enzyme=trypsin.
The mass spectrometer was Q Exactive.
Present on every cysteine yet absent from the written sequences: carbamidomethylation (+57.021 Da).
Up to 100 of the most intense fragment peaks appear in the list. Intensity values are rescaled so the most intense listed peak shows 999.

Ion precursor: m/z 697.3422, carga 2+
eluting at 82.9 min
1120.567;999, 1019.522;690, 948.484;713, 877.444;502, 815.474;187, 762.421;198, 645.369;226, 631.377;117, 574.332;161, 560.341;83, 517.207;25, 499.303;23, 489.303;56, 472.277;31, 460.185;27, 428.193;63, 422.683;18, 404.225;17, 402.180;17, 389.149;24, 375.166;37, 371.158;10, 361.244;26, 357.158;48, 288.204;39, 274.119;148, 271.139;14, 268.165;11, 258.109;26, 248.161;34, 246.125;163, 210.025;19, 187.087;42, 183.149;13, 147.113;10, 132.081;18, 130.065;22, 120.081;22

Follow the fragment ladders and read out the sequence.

The precursor appears at m/z 697.3422 with charge 2+; its neutral mass is 1392.670 Da.

Reading the y ions from the C-terminus, with water plus a proton (19.018) as the start:
y1 147.113: +128.095 = K
y2 248.161: +101.048 = T
y3 361.244: +113.083 = L/I
y4 489.303: +128.059 = Q
y5 560.341: +71.038 = A
y6 631.377: +71.036 = A
y7 762.421: +131.044 = M
y8 877.444: +115.023 = D
y9 948.484: +71.040 = A
y10 1019.522: +71.038 = A
y11 1120.567: +101.045 = T
Remainder from the last y ion to MH+: 273.11 = a gap (could be C(+57.02) + L/I, or S + W, in either order)

b ladder, read from the N-terminal end, beginning with a proton (1.007):
b2 274.119: +273.112 = a gap (could be C(+57.02) + L/I, or S + W, in either order)
b3 375.166: +101.047 = T

Combined: <gap 273.112>TAADMAAQLTK. These steps give only the mass of each gap. L stands for leucine or isoleucine, which have the same mass.

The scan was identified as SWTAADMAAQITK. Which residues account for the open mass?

273.112: SW, 273.111 by calculation
Calculated mass 1392.671 Da; observed 1392.670 Da.

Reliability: firm
Marked peaks: y11 1120.57 | y9 948.48 | y10 1019.52 | y8 877.44 | y7 762.42 | a2 246.13 | b2 274.12 | y6 631.38 | y5 560.34 | b4-H2O 428.19 | y4 489.30 | b3-H2O 357.16 | b3 375.17 | y2 248.16 | y4-NH3 472.28 | y3 361.24 | internal-AAD 258.11 | internal-AADM 389.15 | internal-MAAQ 402.18 | internal-AAQ 271.14 | y1 147.11